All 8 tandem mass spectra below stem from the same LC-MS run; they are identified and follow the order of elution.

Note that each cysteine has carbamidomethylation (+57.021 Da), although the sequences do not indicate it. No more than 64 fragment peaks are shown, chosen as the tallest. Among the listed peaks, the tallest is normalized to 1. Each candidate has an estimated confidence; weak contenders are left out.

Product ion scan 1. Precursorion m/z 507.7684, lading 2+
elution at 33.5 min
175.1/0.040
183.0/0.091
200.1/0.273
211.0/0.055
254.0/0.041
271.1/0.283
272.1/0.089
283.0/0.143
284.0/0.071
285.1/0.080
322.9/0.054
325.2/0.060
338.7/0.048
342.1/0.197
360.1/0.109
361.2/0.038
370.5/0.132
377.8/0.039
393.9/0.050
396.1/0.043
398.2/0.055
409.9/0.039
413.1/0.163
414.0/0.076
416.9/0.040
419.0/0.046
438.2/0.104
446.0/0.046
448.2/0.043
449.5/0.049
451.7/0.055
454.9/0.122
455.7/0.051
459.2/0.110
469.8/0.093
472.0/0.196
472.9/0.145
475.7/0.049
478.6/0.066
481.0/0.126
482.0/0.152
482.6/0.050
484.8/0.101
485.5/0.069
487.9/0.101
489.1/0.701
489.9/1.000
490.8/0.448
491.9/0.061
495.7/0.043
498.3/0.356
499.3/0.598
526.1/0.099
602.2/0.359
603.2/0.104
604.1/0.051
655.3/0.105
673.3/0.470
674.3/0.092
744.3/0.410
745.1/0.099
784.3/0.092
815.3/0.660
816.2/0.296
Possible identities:
- AQAAALENAR | 99%
Peaks accounted for: 175.1 y1, 183.0 b2-NH3, 200.1 b2, 254.0 b3-NH3, 271.1 b3, 325.2 b4-NH3, 342.1 b4, 360.1 y3, 361.2 y3 isotope, 396.1 b5-NH3, 413.1 b5, 489.1 y4, 526.1 b6, 602.2 y5, 603.2 y5 isotope, 655.3 b7, 673.3 y6, 674.3 y6 isotope, 744.3 y7, 745.1 y7 isotope, 815.3 y8, 816.2 y8 isotope

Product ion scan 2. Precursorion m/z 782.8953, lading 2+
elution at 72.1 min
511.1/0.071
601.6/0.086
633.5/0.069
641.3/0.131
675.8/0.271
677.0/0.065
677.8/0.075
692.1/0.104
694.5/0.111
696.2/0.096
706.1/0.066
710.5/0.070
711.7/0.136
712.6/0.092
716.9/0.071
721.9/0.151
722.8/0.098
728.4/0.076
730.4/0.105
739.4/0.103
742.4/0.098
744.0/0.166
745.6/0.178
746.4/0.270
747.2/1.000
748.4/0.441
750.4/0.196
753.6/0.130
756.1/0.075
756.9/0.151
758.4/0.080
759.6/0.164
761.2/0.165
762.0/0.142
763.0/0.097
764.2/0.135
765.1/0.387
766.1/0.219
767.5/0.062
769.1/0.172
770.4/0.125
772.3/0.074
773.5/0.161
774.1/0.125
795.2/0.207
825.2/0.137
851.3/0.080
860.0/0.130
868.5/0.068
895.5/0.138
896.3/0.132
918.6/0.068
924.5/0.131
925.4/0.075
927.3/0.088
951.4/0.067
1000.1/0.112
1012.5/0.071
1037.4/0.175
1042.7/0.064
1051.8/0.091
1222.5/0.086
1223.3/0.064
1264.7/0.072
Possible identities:
- TLQNALEVDDFTAK | 90%
Peaks accounted for: 511.1 b5-NH3, 641.3 b6, 675.8 y12 2+, 696.2 y6, 770.4 b7, 774.1 precursor-H2O 2+, 795.2 y7, 851.3 b8-H2O, 924.5 y8, 925.4 y8 isotope, 1037.4 y9, 1222.5 y11

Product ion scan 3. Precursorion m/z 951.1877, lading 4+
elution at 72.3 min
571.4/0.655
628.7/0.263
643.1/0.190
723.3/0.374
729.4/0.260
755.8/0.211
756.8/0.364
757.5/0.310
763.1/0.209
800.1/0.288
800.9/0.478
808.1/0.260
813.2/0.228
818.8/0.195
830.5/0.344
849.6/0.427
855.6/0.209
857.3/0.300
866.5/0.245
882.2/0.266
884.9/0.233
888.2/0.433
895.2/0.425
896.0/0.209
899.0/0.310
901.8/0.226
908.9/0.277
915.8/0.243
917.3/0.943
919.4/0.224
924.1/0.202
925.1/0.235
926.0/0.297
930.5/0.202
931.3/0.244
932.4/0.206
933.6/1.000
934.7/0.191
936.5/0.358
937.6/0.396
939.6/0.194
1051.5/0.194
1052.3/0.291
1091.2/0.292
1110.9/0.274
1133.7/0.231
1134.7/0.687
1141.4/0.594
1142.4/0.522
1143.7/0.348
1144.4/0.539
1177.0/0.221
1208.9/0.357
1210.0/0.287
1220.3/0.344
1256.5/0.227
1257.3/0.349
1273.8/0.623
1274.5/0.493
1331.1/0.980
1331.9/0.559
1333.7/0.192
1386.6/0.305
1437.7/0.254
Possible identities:
- RVEGDDKNFCMVGSLYETTTLEDPDVQNNAQQK | 90%
Peaks accounted for: 830.5 y7, 849.6 b22 3+, 901.8 y16 2+, 936.5 b16 2+, 1051.5 b18 2+, 1141.4 y10, 1142.4 y10 isotope, 1208.9 b21 2+, 1256.5 y11, 1273.8 b22 2+, 1331.1 b23 2+

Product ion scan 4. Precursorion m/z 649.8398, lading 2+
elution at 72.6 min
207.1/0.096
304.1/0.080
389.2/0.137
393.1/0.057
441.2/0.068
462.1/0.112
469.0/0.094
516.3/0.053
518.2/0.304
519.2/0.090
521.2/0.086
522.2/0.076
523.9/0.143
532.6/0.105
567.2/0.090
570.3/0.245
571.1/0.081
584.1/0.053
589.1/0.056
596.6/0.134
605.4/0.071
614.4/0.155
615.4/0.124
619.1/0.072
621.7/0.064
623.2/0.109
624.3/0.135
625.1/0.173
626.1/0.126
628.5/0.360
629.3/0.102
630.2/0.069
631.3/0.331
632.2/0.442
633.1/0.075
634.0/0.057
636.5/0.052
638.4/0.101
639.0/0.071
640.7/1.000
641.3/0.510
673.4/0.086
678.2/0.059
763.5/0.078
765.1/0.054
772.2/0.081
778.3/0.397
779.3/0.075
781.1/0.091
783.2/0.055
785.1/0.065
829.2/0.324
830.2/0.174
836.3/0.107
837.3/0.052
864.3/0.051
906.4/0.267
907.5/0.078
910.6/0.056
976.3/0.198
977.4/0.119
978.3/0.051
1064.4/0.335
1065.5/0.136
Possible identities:
- AYGTQFIETLR | 99%
Peaks accounted for: 207.1 a2, 389.2 y3, 393.1 b4, 518.2 y4, 519.2 y4 isotope, 521.2 b5, 614.4 y10 2+, 631.3 y5, 640.7 precursor-H2O 2+, 778.3 y6, 779.3 y6 isotope, 906.4 y7, 907.5 y7 isotope, 1064.4 y9, 1065.5 y9 isotope

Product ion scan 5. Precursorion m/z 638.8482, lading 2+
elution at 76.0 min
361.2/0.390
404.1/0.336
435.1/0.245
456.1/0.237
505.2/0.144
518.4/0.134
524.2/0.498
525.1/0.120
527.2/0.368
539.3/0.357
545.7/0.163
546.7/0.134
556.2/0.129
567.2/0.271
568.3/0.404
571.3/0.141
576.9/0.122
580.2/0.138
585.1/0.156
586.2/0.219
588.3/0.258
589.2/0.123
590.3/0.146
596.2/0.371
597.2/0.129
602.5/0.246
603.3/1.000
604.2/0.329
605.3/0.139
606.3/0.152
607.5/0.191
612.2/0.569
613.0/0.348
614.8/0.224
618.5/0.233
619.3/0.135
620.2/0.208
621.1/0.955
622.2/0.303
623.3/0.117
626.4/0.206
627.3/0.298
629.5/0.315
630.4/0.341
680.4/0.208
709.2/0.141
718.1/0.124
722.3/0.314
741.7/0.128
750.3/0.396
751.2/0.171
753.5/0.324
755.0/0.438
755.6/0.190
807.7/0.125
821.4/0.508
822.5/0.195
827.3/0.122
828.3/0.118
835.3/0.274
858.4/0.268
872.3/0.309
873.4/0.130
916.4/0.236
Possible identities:
- GEVGLAIIYGER | 90%
Peaks accounted for: 361.2 y3, 456.1 b5, 524.2 y4, 525.1 y4 isotope, 527.2 b6, 750.3 y6, 751.2 y6 isotope, 753.5 b8, 821.4 y7, 822.5 y7 isotope, 916.4 b9

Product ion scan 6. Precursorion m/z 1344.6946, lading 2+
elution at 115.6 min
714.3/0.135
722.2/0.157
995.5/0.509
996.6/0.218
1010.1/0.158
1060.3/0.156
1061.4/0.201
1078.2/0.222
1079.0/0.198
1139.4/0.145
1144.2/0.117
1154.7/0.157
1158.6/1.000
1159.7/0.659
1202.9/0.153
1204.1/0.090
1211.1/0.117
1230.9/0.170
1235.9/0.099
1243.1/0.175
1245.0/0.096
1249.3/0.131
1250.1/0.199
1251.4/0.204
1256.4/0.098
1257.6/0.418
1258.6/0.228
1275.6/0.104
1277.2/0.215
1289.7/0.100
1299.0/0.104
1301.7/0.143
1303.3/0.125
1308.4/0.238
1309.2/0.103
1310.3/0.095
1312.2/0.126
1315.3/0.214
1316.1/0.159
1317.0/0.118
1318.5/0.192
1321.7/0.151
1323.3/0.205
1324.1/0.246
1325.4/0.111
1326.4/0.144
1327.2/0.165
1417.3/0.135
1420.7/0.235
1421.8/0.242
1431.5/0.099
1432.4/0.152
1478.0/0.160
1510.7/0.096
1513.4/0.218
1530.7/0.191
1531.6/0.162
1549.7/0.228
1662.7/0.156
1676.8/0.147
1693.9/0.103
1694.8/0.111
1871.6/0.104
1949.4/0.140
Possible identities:
- QAVYNYSAELEYVYPLALLVDVR | 90%
Peaks accounted for: 714.3 y6, 722.2 b6-NH3, 995.5 y9, 996.6 y9 isotope, 1139.4 b10, 1158.6 y10, 1159.7 y10 isotope, 1245.0 y21 2+, 1251.4 b11-NH3, 1257.6 y11, 1258.6 y11 isotope, 1420.7 y12, 1421.8 y12 isotope, 1431.5 b12, 1530.7 b13, 1531.6 b13 isotope, 1549.7 y13, 1662.7 y14

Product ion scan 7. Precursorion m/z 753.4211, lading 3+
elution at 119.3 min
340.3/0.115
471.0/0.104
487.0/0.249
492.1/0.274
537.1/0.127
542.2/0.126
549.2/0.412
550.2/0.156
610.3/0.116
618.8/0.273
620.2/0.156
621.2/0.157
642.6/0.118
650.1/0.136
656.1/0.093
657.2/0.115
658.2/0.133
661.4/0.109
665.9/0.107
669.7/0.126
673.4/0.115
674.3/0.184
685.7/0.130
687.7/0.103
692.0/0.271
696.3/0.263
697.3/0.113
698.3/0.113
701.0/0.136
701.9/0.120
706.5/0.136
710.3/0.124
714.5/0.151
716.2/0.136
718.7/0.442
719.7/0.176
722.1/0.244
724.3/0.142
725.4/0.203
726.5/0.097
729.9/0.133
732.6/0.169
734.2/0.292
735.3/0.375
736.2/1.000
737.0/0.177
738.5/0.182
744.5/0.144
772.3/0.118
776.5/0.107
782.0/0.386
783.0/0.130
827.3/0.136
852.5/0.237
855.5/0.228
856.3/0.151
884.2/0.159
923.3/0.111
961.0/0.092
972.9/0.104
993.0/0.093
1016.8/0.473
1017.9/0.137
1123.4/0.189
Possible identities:
- IILSDPNVSAILVNIFGGIM(ox)R | 90%
Peaks accounted for: 340.3 b3, 492.1 y4, 542.2 b5, 549.2 y5, 550.2 y5 isotope, 618.8 b12 2+, 696.3 y6, 697.3 y6 isotope, 725.4 b14 2+ or a7, 735.3 b7-H2O, 782.0 b15 2+, 852.5 b8, 855.5 b16 2+, 884.2 b17 2+, 923.3 y8, 1016.8 y19 2+, 1123.4 b11

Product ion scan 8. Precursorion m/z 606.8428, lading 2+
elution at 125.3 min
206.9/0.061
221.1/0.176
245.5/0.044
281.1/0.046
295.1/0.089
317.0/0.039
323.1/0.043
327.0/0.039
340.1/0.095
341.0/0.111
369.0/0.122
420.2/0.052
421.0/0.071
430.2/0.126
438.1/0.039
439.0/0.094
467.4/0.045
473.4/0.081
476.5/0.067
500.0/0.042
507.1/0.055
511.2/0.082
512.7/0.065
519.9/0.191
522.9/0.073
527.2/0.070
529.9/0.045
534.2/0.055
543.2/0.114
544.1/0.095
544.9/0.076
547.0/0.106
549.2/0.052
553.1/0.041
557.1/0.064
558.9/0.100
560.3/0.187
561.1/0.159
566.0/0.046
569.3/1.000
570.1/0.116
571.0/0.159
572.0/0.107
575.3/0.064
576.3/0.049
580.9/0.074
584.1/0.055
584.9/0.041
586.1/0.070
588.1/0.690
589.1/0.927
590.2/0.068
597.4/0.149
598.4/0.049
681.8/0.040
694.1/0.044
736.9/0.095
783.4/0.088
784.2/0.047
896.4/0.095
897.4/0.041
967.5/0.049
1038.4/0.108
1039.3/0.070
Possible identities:
- EDLAQLLLAAVG | 90%
Peaks accounted for: 317.0 y4, 340.1 b3-H2O, 430.2 y5, 543.2 y6, 557.1 b5, 783.4 b7, 784.2 b7 isotope, 896.4 b8, 897.4 b8 isotope, 967.5 b9, 1038.4 b10, 1039.3 b10 isotope

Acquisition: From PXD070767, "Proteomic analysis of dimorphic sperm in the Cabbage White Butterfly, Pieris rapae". This sample is of Pieris rapae rapae origin. Recorded for this sample: health: wild-caught adult male. Cleaved with trypsin. Spectra from Orbitrap Fusion Lumos, fragmentation method CID. Low-resolution MS/MS; allow 0.5 m/z on fragment masses.